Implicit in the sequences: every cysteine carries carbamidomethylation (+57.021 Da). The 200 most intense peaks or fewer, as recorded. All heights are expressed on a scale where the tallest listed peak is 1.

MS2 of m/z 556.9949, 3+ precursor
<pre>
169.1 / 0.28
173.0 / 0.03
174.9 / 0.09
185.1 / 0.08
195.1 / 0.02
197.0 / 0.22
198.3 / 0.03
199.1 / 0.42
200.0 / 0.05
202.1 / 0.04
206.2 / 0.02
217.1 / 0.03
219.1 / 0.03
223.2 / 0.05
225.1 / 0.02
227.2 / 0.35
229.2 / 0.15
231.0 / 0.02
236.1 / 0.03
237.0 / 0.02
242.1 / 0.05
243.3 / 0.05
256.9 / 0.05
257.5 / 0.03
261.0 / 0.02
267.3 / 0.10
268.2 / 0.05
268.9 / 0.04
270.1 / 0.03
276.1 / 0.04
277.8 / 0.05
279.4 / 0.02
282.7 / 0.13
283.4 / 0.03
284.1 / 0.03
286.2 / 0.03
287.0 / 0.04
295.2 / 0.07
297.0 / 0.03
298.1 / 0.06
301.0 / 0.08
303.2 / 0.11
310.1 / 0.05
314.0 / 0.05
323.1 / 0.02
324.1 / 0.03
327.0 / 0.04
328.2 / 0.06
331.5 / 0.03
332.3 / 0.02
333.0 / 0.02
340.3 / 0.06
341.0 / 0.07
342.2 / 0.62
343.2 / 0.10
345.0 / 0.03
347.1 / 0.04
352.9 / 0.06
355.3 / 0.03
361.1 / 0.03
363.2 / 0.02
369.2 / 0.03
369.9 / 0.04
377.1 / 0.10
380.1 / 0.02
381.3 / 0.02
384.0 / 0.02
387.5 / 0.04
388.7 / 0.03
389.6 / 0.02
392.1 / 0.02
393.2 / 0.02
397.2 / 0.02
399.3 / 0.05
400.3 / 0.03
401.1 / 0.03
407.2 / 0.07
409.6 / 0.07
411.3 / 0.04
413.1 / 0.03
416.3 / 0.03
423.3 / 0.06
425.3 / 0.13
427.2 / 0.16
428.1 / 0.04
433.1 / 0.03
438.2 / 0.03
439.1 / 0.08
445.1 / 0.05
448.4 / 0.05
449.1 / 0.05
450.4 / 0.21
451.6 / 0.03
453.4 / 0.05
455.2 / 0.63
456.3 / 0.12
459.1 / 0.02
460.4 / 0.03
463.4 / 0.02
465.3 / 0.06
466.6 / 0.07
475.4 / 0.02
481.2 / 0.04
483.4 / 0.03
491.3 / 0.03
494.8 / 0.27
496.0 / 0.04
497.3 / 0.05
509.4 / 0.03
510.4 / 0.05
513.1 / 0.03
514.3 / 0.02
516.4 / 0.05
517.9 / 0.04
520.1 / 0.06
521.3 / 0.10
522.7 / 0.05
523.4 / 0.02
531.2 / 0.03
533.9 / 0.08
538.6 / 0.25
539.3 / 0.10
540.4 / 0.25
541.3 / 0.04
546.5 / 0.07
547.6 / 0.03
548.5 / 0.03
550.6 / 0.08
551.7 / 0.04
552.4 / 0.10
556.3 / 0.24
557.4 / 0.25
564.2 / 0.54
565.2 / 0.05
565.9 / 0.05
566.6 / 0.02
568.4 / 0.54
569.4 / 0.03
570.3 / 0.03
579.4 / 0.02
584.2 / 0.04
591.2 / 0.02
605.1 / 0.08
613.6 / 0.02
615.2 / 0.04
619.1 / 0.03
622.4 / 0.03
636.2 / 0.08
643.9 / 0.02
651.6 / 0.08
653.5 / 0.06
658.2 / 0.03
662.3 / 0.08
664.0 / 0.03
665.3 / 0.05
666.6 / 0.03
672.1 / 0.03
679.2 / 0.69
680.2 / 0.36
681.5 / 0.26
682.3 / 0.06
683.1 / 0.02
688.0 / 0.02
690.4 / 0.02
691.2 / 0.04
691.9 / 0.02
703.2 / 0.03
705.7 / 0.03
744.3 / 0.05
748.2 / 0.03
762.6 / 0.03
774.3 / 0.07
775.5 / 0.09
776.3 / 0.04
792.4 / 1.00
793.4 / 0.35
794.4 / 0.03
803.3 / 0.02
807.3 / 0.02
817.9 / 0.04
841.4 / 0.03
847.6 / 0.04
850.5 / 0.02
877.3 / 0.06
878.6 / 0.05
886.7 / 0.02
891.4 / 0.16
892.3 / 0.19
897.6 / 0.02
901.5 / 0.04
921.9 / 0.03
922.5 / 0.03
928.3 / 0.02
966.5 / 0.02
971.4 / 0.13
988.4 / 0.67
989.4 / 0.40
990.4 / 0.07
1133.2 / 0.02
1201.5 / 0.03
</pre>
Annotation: 174.9 -> y1+ +R, 303.2 -> y2+ +Q, 564.2 -> y4+ +NF, 282.7 -> y4++, 679.2 -> y5+ +D, 792.4 -> y6+ +L, 891.4 -> y7+ +V, 988.4 -> y8+ +P, 494.8 -> y8++, 227.2 -> b2+ +II, 455.2 -> b4+ +LD, 568.4 -> b5+ +L, 681.5 -> b6+ +L, 439.1 -> b8++ +PV, 662.3 -> y5-NH3+, 971.4 -> y8-NH3+, 199.1 -> a2+, 540.4 -> a5+, 456.3 -> b4+ M+1, 565.2 -> y4+ M+1, 569.4 -> b5+ M+1, 680.2 -> y5+ M+1, 682.3 -> b6+ M+1, 793.4 -> y6+ M+1, 989.4 -> y8+ M+1
Proposed peptide: IILDLLPVLDNFQR
Conf.: high
Molecular formula: C78H129N19O21; Precursor error: +1.1 ppm; Explained intensity: 45%; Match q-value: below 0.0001; Organism: Filifactor alocis; Precursor neutral mass: 1667.963 Da; Stretches of unproven order: L3-D4, N11-F12

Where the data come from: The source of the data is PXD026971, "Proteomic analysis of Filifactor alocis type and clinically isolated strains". Sample origin: Filifactor alocis. Recorded for this sample: material: cells; medium: fastidious anaerobe agar; time: 3 days; extract: tryptic digest (PreOmics iST). Digestion: trypsin. Fragment spectra were generated by HCD and measured on Orbitrap Fusion. Fragment m/z values are accurate only to about 0.5.